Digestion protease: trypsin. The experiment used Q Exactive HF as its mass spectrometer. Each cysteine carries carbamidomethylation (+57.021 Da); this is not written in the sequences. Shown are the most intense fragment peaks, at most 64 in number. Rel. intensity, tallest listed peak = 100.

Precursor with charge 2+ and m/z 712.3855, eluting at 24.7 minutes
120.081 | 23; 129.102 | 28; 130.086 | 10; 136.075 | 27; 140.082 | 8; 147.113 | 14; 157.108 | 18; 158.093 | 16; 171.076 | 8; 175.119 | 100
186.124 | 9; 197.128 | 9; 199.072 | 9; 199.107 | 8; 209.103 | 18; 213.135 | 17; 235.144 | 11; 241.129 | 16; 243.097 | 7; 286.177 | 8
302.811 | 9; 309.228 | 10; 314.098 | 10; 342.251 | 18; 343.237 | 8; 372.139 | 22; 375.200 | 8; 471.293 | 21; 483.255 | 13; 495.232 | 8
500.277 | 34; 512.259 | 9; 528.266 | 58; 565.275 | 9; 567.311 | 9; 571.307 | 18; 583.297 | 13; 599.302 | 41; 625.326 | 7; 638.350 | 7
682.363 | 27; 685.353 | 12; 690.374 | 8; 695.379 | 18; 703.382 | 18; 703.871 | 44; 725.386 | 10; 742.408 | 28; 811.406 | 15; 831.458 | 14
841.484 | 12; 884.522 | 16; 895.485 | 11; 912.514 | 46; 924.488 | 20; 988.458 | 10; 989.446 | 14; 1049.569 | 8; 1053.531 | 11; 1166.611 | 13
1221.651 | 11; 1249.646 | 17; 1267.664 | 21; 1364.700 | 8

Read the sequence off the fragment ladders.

The neutral mass is 1422.756 Da for the 2+ precursor at m/z 712.3855.

Here is the y series, read from the C-terminus and starting from water plus a proton (19.018):
y1 175.119: +156.101 = R
y3 375.200: +200.081 = perhaps A + E (order unknown)
y4 512.259: +137.059 = H
y5 583.297: +71.038 = A
y6 682.363: +99.066 = V
y7 811.406: +129.043 = E
y8 924.488: +113.082 = L/I
y9 1053.531: +129.043 = E
y10 1166.611: +113.080 = L/I
y11 1267.664: +101.053 = T
Step from the final y ion to the whole peptide (MH+): 156.10 = R

From a start of one proton (1.007), the b ions read from the N-terminal end:
b ion 500.277: +499.270 = a gap (residues unknown)
b ion 742.408: +242.131 = perhaps E + L/I, or K + N (order unknown)
b ion 841.484: +99.076 = V
b ion 912.514: +71.030 = A
b ion 1049.569: +137.055 = H
b ion 1249.646: +200.077 = perhaps A + E (order unknown)
Difference between MH+ less water and the last b ion: 156.11 = R

These steps get as far as RTLELEVAH(200.077 Da)R, leaving the gaps open. L is written for L/I.

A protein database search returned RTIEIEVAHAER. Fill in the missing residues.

AE weighs 200.080, for the gap of 200.077.
Total: 1422.758 Da calculated, 1422.756 Da from the precursor.

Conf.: 0.99
Labelled peaks: 175.119 (y1), 375.200 (y3), 512.259 (y4), 583.297 (y5), 682.363 (y6), 811.406 (y7), 924.488 (y8), 1053.531 (y9), 1166.611 (y10), 1267.664 (y11), 500.277 (b4), 742.408 (b6), 841.484 (b7), 912.514 (b8), 1049.569 (b9), 1249.646 (b11), 625.326 (b11++), 157.108 (y1-H2O), 158.093 (y1-NH3), 495.232 (y4-NH3), 565.275 (y5-H2O), 241.129 (b2-NH3), 483.255 (b4-NH3), 725.386 (b6-NH3), 895.485 (b8-NH3), 884.522 (a8), 1221.651 (a11), 703.382 (p-H2O++), 703.871 (p-NH3++), 209.103 (internal-AH)